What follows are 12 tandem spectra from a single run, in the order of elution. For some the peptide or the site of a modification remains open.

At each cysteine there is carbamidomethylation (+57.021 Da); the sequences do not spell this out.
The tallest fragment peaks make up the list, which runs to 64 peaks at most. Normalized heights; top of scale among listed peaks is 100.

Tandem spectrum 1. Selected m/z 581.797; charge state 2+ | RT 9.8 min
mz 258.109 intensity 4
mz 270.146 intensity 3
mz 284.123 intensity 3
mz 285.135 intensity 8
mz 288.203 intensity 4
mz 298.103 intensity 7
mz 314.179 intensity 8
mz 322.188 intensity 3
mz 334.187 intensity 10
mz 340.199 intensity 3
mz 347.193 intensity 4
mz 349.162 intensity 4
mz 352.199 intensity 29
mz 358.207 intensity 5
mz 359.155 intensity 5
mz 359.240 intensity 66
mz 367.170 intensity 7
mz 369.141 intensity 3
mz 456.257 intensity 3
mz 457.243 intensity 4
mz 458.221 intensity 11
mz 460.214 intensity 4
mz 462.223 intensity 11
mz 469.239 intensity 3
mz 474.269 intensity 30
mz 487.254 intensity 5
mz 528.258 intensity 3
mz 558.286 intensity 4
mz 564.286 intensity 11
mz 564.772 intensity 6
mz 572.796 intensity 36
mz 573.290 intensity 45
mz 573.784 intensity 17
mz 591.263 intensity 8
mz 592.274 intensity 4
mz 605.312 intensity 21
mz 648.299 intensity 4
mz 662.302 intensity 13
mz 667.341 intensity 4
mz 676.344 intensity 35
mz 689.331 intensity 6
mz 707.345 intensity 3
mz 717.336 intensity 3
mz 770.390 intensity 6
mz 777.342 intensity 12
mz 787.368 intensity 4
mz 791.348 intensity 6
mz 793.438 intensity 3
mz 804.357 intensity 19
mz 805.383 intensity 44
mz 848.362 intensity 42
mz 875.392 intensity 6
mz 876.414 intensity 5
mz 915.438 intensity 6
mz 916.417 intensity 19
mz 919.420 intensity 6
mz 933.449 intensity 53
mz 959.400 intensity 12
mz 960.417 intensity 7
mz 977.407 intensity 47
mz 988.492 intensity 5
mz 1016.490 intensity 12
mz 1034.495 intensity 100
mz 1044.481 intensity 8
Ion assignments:
288.20 → y2 +IR
359.24 → y3 +A
474.27 → y4 +N(+0.98)
605.31 → y5 +M
676.34 → y6 +A
805.38 → y7 +E
933.45 → y8 +Q
1034.50 → y9 +T
358.21 → b3 +KTQ
487.25 → b4 +E
558.29 → b5 +A
689.33 → b6 +M
804.36 → b7 +N(+0.98)
875.39 → b8 +A
988.49 → b9 +I
456.26 → y4-H2O
457.24 → y4-NH3
787.37 → y7-H2O
915.44 → y8-H2O
916.42 → y8-NH3
458.22 → y8-H2O(2+)
1016.49 → y9-H2O
340.20 → b3-H2O
469.24 → b4-H2O
572.80 → prec-H2O(2+)
573.29 → prec-NH3(2+)
258.11 → internal-QE
359.16 → internal-TQE
Possible sequences:
- KTQEAMN(+0.98)AIR | confident, 99%
Intensity explained: 63%
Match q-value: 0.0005
Stretches of unproven order: none

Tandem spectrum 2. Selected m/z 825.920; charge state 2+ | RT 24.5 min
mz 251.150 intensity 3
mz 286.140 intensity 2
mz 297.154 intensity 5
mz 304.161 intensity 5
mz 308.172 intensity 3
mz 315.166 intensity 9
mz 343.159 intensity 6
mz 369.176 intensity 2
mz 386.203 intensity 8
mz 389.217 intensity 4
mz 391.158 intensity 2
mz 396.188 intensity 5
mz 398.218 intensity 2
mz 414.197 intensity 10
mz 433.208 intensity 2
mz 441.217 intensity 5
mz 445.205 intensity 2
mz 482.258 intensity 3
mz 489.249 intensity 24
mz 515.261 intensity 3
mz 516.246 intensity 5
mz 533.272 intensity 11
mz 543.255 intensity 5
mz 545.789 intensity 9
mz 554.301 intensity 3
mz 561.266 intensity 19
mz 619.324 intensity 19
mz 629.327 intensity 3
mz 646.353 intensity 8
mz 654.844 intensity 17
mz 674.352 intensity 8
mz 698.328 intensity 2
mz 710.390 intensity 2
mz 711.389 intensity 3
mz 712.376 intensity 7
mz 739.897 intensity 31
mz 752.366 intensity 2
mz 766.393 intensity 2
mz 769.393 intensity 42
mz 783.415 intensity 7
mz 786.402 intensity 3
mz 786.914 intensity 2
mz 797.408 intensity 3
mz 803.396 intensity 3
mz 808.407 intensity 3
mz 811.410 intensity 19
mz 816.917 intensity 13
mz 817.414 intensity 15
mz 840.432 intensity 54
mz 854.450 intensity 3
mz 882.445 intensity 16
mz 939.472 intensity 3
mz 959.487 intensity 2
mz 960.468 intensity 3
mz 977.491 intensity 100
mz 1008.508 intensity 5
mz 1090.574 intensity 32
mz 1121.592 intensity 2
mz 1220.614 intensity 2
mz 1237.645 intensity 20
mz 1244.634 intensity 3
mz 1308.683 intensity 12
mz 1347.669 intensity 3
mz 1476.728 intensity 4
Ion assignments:
304.16 → y2 +ER
441.22 → y3 +H
554.30 → y4 +L
712.38 → y6 +GT
769.39 → y7 +G
840.43 → y8 +A
977.49 → y9 +H
489.25 → y9(2+)
1090.57 → y10 +I
545.79 → y10(2+)
1237.65 → y11 +F
619.32 → y11(2+)
1308.68 → y12 +A
654.84 → y12(2+)
711.39 → y13(2+) +L
739.90 → y14(2+) +G
797.41 → y15(2+) +D
343.16 → b4
414.20 → b5 +A
561.27 → b6 +F
674.35 → b7 +I
811.41 → b8 +H
882.45 → b9 +A
939.47 → b10 +G
1347.67 → b14
1476.73 → b15 +E
752.37 → y7-NH3
959.49 → y9-H2O
960.47 → y9-NH3
1220.61 → y11-NH3
396.19 → b5-H2O
543.26 → b6-H2O
315.17 → a4
386.20 → a5
533.27 → a6
646.35 → a7
783.42 → a8
854.45 → a9
816.92 → prec-H2O(2+)
817.41 → prec-NH3(2+)
251.15 → internal-IH
286.14 → internal-DGL
389.22 → internal-GLAF
398.22 → internal-FIH
Possible sequences:
- GDGLAFIHAGGTLHER | confident, 99%
Intensity explained: 91%
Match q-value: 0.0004
Stretches of unproven order: G11-T12

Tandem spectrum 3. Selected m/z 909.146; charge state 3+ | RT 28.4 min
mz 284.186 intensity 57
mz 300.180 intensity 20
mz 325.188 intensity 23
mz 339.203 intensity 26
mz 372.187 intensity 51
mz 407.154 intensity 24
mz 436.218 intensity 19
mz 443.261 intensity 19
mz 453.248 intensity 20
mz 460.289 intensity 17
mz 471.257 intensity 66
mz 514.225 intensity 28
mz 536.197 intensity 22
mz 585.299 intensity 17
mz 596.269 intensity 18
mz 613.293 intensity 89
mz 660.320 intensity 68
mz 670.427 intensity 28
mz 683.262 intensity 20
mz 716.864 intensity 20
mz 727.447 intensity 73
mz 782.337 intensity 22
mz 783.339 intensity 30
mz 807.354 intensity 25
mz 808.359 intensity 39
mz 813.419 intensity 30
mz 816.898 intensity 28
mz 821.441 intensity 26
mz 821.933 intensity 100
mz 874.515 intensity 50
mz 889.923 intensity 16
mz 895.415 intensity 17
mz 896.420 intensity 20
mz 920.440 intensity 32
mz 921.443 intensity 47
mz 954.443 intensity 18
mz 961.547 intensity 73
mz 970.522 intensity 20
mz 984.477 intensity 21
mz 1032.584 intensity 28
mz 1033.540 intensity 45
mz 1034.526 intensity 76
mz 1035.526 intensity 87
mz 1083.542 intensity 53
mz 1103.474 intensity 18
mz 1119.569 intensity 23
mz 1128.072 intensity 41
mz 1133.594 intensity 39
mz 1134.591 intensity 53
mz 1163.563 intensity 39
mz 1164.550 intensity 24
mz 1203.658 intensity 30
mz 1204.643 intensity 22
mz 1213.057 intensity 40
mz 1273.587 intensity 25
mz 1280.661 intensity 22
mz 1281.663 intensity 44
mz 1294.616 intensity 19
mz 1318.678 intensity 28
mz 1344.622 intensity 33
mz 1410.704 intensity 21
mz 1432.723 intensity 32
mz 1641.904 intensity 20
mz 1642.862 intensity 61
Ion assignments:
460.29 → y4
670.43 → y6 +PI
727.45 → y7 +G
874.52 → y8 +F
961.55 → y9 +S
1032.58 → y10 +A
1203.66 → y12 +GN
1318.68 → y13 +N(+0.98)
1432.72 → y14 +N
716.86 → y14(2+)
1642.86 → y16 +PI
821.93 → y16(2+)
1128.07 → y23(2+)
372.19 → b4
471.26 → b5 +V
813.42 → b9
984.48 → b11 +GN
1083.54 → b12 +V
443.26 → y4-NH3
1119.57 → y23-NH3(2+)
453.25 → b5-H2O
1163.56 → b13-NH3
325.19 → internal-QVP
514.23 → internal-PSSAGN
Possible sequences:
- ATAQVPSSAGNVPINN(+0.98)GNASFGPITLAR | likely, 80%
- ATAQVPSSAGNVPINNGN(+0.98)ASFGPITLAR | unlikely, 10%

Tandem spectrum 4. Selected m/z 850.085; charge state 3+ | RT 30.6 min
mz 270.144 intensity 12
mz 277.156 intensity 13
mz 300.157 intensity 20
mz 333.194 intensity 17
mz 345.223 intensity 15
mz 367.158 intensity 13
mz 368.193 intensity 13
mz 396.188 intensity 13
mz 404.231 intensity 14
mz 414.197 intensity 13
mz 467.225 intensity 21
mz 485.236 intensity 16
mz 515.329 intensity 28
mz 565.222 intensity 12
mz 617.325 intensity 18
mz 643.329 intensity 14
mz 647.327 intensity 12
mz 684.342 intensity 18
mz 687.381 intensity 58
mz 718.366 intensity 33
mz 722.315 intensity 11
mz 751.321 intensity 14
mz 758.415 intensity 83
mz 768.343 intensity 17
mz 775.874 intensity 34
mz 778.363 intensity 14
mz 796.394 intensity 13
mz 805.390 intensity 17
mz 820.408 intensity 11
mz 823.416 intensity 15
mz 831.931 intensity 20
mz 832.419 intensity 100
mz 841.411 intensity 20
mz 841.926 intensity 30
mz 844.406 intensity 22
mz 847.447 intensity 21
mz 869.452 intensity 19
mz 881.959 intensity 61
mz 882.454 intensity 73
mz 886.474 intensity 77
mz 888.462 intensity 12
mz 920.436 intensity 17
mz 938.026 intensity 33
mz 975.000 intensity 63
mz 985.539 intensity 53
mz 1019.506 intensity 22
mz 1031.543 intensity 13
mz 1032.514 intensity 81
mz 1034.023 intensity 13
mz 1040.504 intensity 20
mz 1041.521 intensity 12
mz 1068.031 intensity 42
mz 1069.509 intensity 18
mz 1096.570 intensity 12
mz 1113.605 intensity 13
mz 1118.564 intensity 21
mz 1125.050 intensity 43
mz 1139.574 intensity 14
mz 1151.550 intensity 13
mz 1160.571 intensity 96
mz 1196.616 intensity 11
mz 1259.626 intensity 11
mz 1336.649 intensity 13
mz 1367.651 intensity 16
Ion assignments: nothing assigned
Possible sequences: no confident match

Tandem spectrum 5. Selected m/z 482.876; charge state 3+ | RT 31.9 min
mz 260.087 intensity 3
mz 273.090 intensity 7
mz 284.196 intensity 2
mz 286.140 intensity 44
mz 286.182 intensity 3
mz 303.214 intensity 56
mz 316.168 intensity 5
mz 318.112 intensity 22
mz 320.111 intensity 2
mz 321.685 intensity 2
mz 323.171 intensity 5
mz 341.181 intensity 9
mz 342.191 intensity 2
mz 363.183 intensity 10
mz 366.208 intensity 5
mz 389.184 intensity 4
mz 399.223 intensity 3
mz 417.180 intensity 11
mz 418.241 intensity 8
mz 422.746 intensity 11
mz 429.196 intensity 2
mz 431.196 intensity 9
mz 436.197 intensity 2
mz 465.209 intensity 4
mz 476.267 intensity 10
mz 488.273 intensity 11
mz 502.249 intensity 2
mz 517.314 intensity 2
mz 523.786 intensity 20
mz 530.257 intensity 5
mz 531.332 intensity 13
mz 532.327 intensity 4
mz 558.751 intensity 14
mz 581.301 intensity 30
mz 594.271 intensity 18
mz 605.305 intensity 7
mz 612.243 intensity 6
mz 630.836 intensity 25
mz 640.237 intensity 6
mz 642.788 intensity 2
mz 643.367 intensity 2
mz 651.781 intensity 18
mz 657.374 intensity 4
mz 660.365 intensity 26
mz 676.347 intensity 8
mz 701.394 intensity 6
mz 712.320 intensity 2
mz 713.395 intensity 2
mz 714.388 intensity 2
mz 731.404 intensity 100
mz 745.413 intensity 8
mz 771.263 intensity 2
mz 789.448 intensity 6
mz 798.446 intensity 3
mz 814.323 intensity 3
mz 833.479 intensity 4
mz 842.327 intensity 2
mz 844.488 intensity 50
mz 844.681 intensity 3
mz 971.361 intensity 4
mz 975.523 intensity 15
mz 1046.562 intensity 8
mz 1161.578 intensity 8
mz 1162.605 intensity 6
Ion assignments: nothing assigned
Possible sequences: no confident match

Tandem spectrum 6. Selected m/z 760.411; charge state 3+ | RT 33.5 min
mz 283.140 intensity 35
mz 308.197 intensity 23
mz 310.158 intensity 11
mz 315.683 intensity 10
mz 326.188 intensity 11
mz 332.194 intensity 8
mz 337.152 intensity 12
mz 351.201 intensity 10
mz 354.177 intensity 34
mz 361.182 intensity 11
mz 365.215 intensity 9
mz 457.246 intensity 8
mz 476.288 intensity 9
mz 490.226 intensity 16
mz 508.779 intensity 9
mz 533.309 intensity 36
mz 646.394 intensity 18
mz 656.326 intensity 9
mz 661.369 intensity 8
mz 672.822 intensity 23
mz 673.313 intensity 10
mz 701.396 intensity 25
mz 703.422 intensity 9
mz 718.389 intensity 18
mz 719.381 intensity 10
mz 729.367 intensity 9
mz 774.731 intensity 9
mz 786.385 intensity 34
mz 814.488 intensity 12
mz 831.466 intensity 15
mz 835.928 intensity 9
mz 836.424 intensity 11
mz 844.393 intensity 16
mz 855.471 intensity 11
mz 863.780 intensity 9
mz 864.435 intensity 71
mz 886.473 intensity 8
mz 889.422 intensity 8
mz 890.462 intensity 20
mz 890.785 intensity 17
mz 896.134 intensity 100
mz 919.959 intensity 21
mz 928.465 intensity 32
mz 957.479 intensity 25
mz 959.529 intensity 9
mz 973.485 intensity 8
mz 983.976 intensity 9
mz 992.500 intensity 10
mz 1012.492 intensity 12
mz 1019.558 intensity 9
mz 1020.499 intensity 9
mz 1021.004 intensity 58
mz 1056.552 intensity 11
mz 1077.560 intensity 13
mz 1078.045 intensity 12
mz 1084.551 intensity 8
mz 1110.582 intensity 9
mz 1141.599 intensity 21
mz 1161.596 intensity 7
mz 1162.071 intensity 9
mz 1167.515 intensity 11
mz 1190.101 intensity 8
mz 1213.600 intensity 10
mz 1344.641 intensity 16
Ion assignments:
361.18 → y3 +GER
490.23 → y4 +E
844.39 → y5 +K(+226.08)
957.48 → y6 +L
1056.55 → y7 +V
457.25 → b4
855.47 → b8
1110.58 → b11 +PTG
959.53 → y16-H2O(2+)
Possible sequences:
- M(+15.99)PVIPTVTPTGLVLK(+226.08)EGER | unlikely, 35%
- none of these | likely, 65%

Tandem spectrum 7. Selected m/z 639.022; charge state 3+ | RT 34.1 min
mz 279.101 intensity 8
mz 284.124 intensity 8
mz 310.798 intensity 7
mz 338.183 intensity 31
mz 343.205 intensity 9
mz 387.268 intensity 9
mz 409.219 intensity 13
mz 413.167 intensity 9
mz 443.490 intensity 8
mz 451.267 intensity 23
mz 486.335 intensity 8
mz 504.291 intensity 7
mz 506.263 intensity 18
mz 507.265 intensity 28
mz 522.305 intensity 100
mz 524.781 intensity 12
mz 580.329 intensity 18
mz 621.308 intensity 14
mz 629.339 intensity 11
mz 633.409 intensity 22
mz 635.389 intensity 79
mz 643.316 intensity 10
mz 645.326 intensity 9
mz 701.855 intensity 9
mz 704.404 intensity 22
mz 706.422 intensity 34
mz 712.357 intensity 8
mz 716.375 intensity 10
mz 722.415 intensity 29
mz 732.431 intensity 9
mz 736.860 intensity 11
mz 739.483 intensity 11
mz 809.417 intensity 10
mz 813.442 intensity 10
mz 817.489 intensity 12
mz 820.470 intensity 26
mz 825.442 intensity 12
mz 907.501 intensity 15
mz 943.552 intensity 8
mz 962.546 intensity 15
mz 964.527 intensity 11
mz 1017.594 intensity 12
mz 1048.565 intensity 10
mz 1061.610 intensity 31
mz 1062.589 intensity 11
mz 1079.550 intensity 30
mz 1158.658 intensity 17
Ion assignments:
451.27 → y3 +LYR
706.42 → y6 +ALA
820.47 → y7 +N
907.50 → y8 +S
964.53 → y9 +G
1079.55 → y10 +N(+0.98)
338.18 → b3 +SLH
409.22 → b4 +A
522.31 → b5 +L
635.39 → b6 +L
722.42 → b7 +S
504.29 → b5-H2O
704.40 → b7-H2O
817.49 → b8-H2O
Possible sequences:
- SLHALLSLN(+0.98)GSNALALYR as its M+1 isotope | probable, 90%
Intensity explained: 52%
Stretches of unproven order: S1-H3, A13-A15, L16-R18

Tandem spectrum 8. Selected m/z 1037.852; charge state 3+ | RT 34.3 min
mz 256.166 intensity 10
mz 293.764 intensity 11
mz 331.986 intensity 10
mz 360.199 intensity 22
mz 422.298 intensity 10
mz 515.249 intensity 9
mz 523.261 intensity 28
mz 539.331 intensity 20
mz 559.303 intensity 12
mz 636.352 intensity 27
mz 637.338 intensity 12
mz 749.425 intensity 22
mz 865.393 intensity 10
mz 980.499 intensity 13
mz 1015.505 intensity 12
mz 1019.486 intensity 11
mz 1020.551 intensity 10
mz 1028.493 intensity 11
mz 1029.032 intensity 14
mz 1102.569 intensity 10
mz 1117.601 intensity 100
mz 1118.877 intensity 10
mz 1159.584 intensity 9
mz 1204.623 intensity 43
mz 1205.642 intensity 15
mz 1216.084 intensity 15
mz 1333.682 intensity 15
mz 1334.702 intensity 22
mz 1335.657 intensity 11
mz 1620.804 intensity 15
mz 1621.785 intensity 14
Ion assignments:
360.20 → y3 +QGR
523.26 → y4 +Y
636.35 → y5 +L
749.43 → y6 +I
1020.55 → y9 +GDV
1117.60 → y10 +P
559.30 → y10(2+)
1204.62 → y11 +S
1333.68 → y12 +E
1620.80 → y15 +GTE
256.17 → b3 +ALA
1015.51 → b11
1159.58 → b13 +GS
Possible sequences:
- ALAAGANTVM(+15.99)VGSLFAGTEESPGDVILYQGR as its M+1 isotope | probable, 85%
- none of these | unlikely, 15%
Intensity explained: 59%
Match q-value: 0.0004
Source protein: Inosine-5'-monophosphate dehydrogenase (guaB, A0AAE6G7N4)
Protein's organism: Myxococcus xanthus
Stretches of unproven order: A1-A3, A4-V11, G12-S13, L14-A16, G17-E19, G23-V25, Q29-R31

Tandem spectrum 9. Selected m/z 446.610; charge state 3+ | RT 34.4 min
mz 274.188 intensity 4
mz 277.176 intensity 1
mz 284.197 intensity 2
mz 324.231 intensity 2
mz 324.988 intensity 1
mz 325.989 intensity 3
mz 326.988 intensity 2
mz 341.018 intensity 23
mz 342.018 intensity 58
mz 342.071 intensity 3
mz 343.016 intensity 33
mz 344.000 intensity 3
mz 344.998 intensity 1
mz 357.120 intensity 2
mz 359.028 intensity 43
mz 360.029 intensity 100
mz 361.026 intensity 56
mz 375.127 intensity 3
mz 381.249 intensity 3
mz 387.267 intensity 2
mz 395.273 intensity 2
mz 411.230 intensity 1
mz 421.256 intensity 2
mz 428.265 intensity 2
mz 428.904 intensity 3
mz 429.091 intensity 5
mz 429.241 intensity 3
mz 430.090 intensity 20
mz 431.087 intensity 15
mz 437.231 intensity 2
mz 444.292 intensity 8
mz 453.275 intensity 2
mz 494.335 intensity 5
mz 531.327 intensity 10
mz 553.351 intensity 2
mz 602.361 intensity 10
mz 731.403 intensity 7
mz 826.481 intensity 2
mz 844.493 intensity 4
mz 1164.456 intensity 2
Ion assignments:
274.19 → y2 +VR
387.27 → y3 +L
444.29 → y4 +G
531.33 → y5 +S
602.36 → y6 +A
731.40 → y7 +E
844.49 → y8 +L
284.20 → b3 +LAV
381.25 → b4 +P
494.34 → b5 +I
826.48 → y8-H2O
Possible sequences:
- LAVPILEASGLVR | probable, 90%
Intensity explained: 13%
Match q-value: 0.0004
Stretches of unproven order: L1-V3, V12-R13

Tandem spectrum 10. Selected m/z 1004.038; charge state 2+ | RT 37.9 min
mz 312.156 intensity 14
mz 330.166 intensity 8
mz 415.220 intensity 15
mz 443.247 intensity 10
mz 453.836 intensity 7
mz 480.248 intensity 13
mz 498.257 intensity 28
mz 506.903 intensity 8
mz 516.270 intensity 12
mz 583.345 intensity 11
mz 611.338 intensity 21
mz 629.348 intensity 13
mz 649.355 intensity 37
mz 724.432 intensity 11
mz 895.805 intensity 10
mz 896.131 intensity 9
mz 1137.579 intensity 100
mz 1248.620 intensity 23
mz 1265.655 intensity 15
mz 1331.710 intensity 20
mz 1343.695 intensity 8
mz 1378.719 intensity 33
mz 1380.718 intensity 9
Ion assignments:
649.36 → y5
1137.58 → y9
1265.66 → y10 +Q
1378.72 → y11 +L
415.22 → b4
516.27 → b5 +T
629.35 → b6 +I
1248.62 → y10-NH3
498.26 → b5-H2O
611.34 → b6-H2O
724.43 → b7-H2O
312.16 → internal-LDT-H2O
330.17 → internal-LDT
443.25 → internal-LDTI
Possible sequences:
- SVLDTILQPDLYPELYK | probable, 90%
Intensity explained: 78%
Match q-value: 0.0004
Source protein: Myo-inositol-1-phosphate synthase (MXAN_0452, Q1DF51)
Protein's organism: Myxococcus xanthus
Stretches of unproven order: S1-D4, P9-Y12, P13-K17

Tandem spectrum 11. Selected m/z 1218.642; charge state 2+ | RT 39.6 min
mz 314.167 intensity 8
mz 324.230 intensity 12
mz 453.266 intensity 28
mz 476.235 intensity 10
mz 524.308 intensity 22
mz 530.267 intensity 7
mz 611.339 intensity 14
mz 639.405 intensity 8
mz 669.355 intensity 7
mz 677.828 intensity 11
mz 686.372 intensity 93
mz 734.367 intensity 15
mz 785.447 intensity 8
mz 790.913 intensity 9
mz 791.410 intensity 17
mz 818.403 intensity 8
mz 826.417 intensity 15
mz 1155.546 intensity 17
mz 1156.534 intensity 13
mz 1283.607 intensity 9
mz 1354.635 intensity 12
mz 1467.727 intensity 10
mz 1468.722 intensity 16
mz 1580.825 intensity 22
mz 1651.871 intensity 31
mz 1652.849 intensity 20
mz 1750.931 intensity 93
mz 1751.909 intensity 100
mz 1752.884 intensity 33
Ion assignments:
476.24 → y5
686.37 → y7 +PI
785.45 → y8 +V
1155.55 → b12
1283.61 → b13 +Q
1354.64 → b14 +A
677.83 → b14(2+)
1467.73 → b15 +L
734.37 → b15(2+)
1580.83 → b16 +L
790.91 → b16(2+)
1651.87 → b17 +A
826.42 → b17(2+)
1750.93 → b18 +V
324.23 → internal-PIL
524.31 → internal-PILEA
611.34 → internal-PILEAS
791.41 → b16(2+) 13C
1468.72 → b15 13C
Possible sequences:
- GVTHYEGSGPAVQALLAVPILEASG | probable, 90%
Intensity explained: 65%
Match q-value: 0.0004
Source protein: diguanylate cyclase (BHS09_18275, A0AAE6KT21)
Protein's organism: Myxococcus xanthus
Stretches of unproven order: G1-V12, P19-I20, L21-G25

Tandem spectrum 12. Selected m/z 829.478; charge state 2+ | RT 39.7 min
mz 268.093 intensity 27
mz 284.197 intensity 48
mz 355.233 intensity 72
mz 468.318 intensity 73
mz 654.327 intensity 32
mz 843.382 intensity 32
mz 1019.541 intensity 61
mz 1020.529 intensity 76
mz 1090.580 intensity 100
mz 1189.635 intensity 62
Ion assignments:
1019.54 → y9
1090.58 → y10 +A
1189.64 → y11 +V
284.20 → b3 +LAV
355.23 → b4 +A
468.32 → b5 +L
Possible sequences:
- LAVALVAGSVMFHLTK as its M+1 isotope | probable, 90%
Intensity explained: 71%
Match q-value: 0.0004
Stretches of unproven order: L1-V3, G8-K16

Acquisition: The sample was obtained from Myxococcus xanthus. The study asks how the diguanylate cyclase DmxA is recruited to the cell division site in Myxococcus xanthus and how its cytokinesis-timed c-di-GMP burst yields phenotypically similar daughter cells. Proximity labelling with miniTurbo-tagged baits (DmxA, FtsK) versus an sfGFP-miniTurbo control was used in cephalexin-treated cells to find divisome partners. Sample conditions: material: cells; treatment: biotin 100 µM and cephalexin 35 µg/ml; time: 4 h; medium: 1% CTT liquid medium; extract: streptavidin enrichment of biotinylated proteins, on-bead tryptic digest. enzyme=trypsin. Fragment spectra were generated by HCD and measured on Orbitrap Exploris 480.